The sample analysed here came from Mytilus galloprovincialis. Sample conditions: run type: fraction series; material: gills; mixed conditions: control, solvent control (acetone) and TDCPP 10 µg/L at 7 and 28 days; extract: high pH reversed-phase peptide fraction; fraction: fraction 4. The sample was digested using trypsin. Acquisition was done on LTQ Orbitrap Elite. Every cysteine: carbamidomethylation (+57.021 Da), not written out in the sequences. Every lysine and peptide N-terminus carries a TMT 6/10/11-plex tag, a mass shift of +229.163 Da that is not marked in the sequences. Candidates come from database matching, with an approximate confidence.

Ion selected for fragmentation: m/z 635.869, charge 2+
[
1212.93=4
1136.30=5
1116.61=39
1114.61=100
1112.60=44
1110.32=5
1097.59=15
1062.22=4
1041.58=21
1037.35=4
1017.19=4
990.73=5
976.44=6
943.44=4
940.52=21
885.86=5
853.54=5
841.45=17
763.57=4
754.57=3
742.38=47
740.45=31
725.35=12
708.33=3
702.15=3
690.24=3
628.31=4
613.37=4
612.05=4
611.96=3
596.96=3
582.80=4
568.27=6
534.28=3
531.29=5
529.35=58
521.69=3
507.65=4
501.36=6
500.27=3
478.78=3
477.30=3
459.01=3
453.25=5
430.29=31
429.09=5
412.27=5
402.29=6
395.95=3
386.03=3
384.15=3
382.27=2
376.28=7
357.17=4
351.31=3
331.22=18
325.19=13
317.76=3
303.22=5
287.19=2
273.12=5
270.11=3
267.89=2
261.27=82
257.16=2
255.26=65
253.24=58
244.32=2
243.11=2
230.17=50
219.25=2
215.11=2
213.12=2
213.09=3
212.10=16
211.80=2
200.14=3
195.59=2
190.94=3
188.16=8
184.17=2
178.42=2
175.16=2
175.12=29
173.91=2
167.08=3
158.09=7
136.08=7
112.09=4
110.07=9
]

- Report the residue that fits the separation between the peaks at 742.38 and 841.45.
  The two peaks differ by 99.07; this matches valine (V), residue mass 99.07.

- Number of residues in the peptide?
  A total of 9 residues.

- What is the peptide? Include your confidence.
  TVVPNLQDR
Confidence: 99%

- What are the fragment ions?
  529.35  b3
230.17  cleaved tag
742.38  y6
740.45  b5
430.29  b2
175.12  y1
940.52  y8
331.22  b1
841.45  y7
325.19  PNL internal
725.35  y6-NH3
158.09  y1-NH3
501.36  a3
568.27  PNLQD internal
402.29  a2
303.22  a1
273.12  y2-NH3
853.54  b6
412.27  b2-H2O
453.25  PNLQ internal
531.29  y4
357.17  LQD internal
112.09  immonium R-NH3
628.31  y5-NH3

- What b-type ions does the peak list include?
  b1, b2, b3, b5 and b6.

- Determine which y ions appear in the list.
  y1, y4, y6, y7 and y8.